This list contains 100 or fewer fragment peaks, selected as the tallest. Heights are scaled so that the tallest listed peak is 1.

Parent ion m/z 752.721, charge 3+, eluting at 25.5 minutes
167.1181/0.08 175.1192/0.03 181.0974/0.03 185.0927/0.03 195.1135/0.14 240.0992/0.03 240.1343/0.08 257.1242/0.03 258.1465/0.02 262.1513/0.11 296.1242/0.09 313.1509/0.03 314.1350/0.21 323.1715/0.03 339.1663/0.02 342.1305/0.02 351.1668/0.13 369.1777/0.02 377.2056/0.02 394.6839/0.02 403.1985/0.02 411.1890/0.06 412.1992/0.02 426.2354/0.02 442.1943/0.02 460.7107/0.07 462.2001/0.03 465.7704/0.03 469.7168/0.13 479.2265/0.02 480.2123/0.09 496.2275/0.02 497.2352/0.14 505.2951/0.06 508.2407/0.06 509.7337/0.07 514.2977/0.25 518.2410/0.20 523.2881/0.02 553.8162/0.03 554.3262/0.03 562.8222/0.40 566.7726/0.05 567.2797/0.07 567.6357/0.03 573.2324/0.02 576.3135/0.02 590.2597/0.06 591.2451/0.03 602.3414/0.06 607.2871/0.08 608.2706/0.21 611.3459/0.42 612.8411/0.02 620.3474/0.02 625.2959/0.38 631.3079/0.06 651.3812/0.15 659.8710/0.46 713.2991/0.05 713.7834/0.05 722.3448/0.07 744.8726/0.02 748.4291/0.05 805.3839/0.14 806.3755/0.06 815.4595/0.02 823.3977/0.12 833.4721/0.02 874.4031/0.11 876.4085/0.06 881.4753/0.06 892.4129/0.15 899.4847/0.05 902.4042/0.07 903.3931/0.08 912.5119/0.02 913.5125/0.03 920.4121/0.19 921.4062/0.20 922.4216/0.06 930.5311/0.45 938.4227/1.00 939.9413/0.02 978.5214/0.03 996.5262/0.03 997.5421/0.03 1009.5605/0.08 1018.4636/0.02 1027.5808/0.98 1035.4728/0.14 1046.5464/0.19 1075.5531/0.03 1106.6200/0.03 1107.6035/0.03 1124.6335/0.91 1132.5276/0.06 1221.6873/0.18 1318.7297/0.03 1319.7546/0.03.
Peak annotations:
377.2056: y3+
505.2951: y4+
833.4721: y7+
930.5311: y8+
465.7704: y8++
1027.5808: y9+
514.2977: y9++
1124.6335: y10+
562.8222: y10++
1221.6873: y11+
611.3459: y11++
1318.7297: y12+
659.8710: y12++
240.1343: b2+
369.1777: b3+
185.0927: b3++
497.2352: b4+
625.2959: b5+
313.1509: b5++
722.3448: b6+
823.3977: b7+
412.1992: b7++
938.4227: b8+
469.7168: b8++
1035.4728: b9+
518.2410: b9++
1132.5276: b10+
566.7726: b10++
258.1465: y2-H2O+
815.4595: y7-H2O+
912.5119: y8-H2O+
913.5125: y8-NH3+
1009.5605: y9-H2O+
1106.6200: y10-H2O+
1107.6035: y10-NH3+
553.8162: y10-H2O++
602.3414: y11-H2O++
351.1668: b3-H2O+
479.2265: b4-H2O+
480.2123: b4-NH3+
607.2871: b5-H2O+
608.2706: b5-NH3+
805.3839: b7-H2O+
806.3755: b7-NH3+
403.1985: b7-H2O++
920.4121: b8-H2O+
921.4062: b8-NH3+
460.7107: b8-H2O++
1018.4636: b9-NH3+
509.7337: b9-NH3++
167.1181: int. PP-CO
195.1135: int. PP
257.1242: int. QQ
296.1242: int. PTD-H2O
314.1350: int. PTD
411.1890: int. PTDP
426.2354: int. PTNL
442.1943: int. QPTD
508.2407: int. PTDPP
523.2881: int. PPTNL
651.3812: int. PPTNLK
567.2797: b10++ isotope
Assignment: (-17.03)-QKEQQPTDPPPPPTNLKTEK (confidence 99%)
Modified residues: cyclisation to pyroglutamate on the N-terminus | Backbone bonds with an ion: 14 of 19 | Species: Mus musculus | Order not shown by the fragments: Q1-K2, T14-L16, T18-K20

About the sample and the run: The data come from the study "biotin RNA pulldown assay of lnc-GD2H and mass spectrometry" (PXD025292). Material from Mus musculus was analysed. Sample conditions: strain: C2C12; material: myoblast cell protein extract; treatment: biotinylated lnc-GD2H RNA pulldown; extract: streptavidin RNA pulldown, excised gel band. Protein digestion was performed with trypsin. The mass spectrometer used for acquisition was Q Exactive.